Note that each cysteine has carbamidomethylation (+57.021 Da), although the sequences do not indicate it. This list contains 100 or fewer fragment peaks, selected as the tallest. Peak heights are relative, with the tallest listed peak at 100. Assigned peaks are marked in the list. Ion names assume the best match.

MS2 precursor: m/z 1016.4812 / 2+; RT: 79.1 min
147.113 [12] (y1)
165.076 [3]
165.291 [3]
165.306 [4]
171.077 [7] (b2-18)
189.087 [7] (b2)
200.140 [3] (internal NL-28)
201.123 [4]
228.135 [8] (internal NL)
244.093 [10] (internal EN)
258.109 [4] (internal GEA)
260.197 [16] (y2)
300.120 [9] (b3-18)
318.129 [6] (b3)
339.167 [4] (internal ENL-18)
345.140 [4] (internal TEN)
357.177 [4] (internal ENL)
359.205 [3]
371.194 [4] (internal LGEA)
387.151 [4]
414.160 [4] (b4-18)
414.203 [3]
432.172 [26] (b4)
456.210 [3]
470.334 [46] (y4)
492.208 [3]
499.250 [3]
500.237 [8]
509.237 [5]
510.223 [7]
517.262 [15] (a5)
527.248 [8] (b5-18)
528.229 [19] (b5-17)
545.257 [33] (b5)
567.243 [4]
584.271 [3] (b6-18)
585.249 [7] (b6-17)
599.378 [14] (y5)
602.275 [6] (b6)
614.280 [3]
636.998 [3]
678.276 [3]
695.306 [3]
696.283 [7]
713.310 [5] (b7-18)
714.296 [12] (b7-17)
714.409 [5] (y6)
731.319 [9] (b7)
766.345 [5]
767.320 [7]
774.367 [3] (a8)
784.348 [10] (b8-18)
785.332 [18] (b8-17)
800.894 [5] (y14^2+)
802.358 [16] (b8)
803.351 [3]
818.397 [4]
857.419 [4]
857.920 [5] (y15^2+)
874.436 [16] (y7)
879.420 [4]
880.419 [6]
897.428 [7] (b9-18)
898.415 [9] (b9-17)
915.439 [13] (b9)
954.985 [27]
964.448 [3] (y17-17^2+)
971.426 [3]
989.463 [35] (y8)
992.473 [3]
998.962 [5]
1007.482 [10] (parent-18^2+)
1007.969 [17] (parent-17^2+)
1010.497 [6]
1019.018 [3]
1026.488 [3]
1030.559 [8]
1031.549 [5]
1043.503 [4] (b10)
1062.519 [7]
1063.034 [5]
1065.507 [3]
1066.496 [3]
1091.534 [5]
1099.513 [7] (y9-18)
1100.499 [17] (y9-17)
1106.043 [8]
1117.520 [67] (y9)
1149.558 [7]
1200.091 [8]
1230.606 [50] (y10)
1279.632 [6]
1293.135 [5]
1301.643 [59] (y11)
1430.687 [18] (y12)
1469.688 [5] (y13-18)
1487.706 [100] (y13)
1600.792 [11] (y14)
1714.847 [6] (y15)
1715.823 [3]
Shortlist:
1. STENLGEAIQDCDEPILK [0.99]
Formula: C84H138N22O34S; Calculated monoisotopic mass: 2030.9467 Da; Precursor error: +0.6 ppm; Matched intensity: 78%; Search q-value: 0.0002; Measured neutral mass: 2030.948 Da

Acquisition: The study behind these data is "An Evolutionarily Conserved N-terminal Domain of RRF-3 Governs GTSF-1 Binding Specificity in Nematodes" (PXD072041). The study covers Caenorhabditis briggsae and Pristionchus pacificus. The sample was digested using trypsin. Fragmentation by HCD; spectra measured on Q Exactive Plus.